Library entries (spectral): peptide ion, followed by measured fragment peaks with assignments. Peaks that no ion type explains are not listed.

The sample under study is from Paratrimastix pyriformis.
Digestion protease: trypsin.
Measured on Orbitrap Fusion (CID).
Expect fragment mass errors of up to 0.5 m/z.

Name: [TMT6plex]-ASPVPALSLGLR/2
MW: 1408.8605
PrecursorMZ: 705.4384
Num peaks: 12
273.2 27 a1
301.3 74 b1
360.2 32 a2
388.3 82 b2
389.3 28 b2 M+1
545.3 21 y5
584.4 100 b4
585.3 46 b4 M+1
641.4 19 y6-NH3
826.5 51 y8
1022.7 58 y10
1109.8 48 y11
Certainty: 0.99

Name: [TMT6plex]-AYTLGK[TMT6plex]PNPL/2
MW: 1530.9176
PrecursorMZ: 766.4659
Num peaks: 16
229.1 5 y2
301.2 11 b1
440.2 7 y4
464.3 11 b2
546.8 51 b6++
565.3 11 b3
650.3 9 a4
652.4 100 b8++
660.5 6 b4-H2O
678.4 14 b4
854.5 20 y6
967.6 8 y7
1064.7 5 a6
1068.8 16 y8
1092.8 38 b6
1231.8 14 y9
Certainty: 0.99

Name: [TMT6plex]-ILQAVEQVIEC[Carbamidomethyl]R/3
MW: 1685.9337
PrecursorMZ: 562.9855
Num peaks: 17
335.0 10 y2
377.8 36 b5++
442.1 17 b6++
463.9 100 y3
506.2 61 b7++
555.7 93 b8++
577.1 95 y4
584.3 10 b3
612.3 34 b9++
655.3 21 b4
658.4 15 y5-H2O
676.6 35 b10++
754.5 28 b5
755.6 5 b5 M+1
804.4 14 y6
933.4 18 y7
1011.6 7 b7
Certainty: 0.99

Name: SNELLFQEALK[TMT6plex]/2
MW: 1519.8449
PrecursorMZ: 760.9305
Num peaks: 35
331.2 9 b3
376.3 95 y1
377.3 4 y1 M+1
409.2 3 y5++
426.1 4 b4-H2O
427.2 8 b4-NH3
444.2 11 b4
489.4 56 y2
529.3 7 a5
539.3 10 b5-H2O or y7++
557.2 29 b5
560.4 56 y3
595.9 9 y8++
689.4 51 y4
704.3 28 b6
717.7 4 y10++
752.0 45 prec-H2O++
800.5 5 y5-NH3
814.5 4 b7-H2O
815.5 9 b7-NH3
817.5 54 y5
832.5 19 b7
943.5 7 b8-H2O
944.4 10 b8-NH3
961.5 25 b8
964.6 100 y6
1014.5 4 b9-H2O
1015.5 13 b9-NH3
1032.6 35 b9
1077.8 35 y7
1127.6 9 b10-H2O
1128.6 18 b10-NH3
1145.7 62 b10
1146.7 4 b10 M+1
1190.8 6 y8
Certainty: 0.99

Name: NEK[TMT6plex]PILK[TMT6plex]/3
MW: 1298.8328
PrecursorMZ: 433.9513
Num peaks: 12
226.3 3 b2-H2O
244.2 12 b2
301.4 50 b3++
350.5 100 y4++
376.4 13 y1
377.3 1 y1 M+1
406.3 23 b5++
462.9 17 b6++
489.5 32 y2
529.0 20 y5++
601.3 52 b3
699.5 34 y4
Certainty: 0.98